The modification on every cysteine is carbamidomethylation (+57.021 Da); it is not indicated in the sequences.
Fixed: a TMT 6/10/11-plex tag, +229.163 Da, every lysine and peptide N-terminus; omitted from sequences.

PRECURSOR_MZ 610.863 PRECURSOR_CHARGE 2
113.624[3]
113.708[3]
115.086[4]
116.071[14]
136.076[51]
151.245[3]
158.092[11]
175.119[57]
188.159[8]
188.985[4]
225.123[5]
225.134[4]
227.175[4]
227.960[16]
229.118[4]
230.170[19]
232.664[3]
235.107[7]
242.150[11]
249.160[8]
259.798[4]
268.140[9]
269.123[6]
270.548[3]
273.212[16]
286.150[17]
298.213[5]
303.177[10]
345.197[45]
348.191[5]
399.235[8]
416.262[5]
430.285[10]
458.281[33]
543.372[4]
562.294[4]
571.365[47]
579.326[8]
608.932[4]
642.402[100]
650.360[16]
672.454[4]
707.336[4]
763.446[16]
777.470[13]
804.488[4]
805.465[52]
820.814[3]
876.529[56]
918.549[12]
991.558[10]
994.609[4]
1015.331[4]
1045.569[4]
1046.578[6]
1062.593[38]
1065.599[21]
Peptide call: DLLAYLQR (prob. 0.99)
PTMs: only the fixed ones; Elemental formula: C53[13C]4H94N13[15N]O15; Explained intensity: 74%; Cleavages seen: 7 of 7; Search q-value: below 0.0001; Neutral mass: 1219.711 Da; Order not fixed by the main ion series: none
Ion assignments:
113.624[3] unknown
113.708[3] unknown
115.086[4] unknown
116.071[14] unknown
136.076[51] imm(Y)
151.245[3] unknown
158.092[11] y1-NH3
175.119[57] y1
188.159[8] unknown
188.985[4] unknown
225.123[5] unknown
225.134[4] unknown
227.175[4] int LL
227.960[16] unknown
229.118[4] unknown
230.170[19] intact tag
232.664[3] unknown
235.107[7] int AY
242.150[11] int LQ
249.160[8] unknown
259.798[4] unknown
268.140[9] unknown
269.123[6] unknown
270.548[3] unknown
273.212[16] unknown
286.150[17] y2-NH3
298.213[5] int LLA
303.177[10] y2
345.197[45] b1
348.191[5] int LAY
399.235[8] y3-NH3
416.262[5] y3
430.285[10] a2
458.281[33] b2
543.372[4] a3
562.294[4] y4-NH3
571.365[47] b3
579.326[8] y4
608.932[4] unknown
642.402[100] b4
650.360[16] y5
672.454[4] unknown
707.336[4] unknown
763.446[16] y6
777.470[13] a5
804.488[4] unknown
805.465[52] b5
820.814[3] unknown
876.529[56] y7
918.549[12] b6
991.558[10] unknown
994.609[4] unknown
1015.331[4] unknown
1045.569[4] unknown
1046.578[6] unknown
1062.593[38] unknown
1065.599[21] unknown

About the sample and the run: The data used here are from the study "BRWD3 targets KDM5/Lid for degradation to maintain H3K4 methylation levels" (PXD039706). The sample derives from Drosophila melanogaster. For digestion, trypsin was used. Recorded with HCD fragmentation (instrument: Orbitrap Fusion).